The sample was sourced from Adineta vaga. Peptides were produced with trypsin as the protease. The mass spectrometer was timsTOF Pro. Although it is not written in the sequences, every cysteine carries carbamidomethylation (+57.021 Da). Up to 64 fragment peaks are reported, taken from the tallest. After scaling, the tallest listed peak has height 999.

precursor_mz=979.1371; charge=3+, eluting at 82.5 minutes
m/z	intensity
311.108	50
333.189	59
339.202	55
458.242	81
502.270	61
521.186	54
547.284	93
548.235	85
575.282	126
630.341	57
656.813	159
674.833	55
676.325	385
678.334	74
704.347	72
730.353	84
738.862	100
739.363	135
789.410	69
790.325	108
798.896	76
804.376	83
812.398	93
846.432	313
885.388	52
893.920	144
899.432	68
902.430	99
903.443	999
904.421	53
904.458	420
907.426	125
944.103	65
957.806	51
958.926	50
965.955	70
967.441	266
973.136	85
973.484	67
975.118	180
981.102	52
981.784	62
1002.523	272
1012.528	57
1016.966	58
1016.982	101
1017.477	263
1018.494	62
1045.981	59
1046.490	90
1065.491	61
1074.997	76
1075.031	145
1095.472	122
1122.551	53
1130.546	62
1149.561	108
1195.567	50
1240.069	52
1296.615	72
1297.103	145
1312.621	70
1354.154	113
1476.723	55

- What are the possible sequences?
  MVLNGELDHLPEGAFYM(ox)VGGIEDVSAR (confident)

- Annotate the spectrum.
  - int YM(ox), 311.108
- y3, 333.189
- b4, 458.242
- y5, 547.284
- y11(2+), 575.282
- y12(2+), 656.813
- b12(2+), 674.833
- y6, 676.325
- y13(2+), 730.353
- b14(2+), 738.862
- b14(2+)+i, 739.363
- y7, 789.410
- b15(2+), 812.398
- y8, 846.432
- b16(2+), 893.920
- y25(3+), 902.430
- y9, 903.443
- y17(2+), 907.426
- p-CH4SO(3+), 957.806
- b17-NH3(2+), 958.926
- b17(2+), 967.441
- p-H2O(3+), 973.136
- y10, 1002.523
- b18(2+), 1016.982
- b20-NH3(2+), 1065.491
- b10, 1122.551
- b21(2+), 1130.546
- y11, 1149.561
- y24(2+), 1296.615
- y12, 1312.621
- b14, 1476.723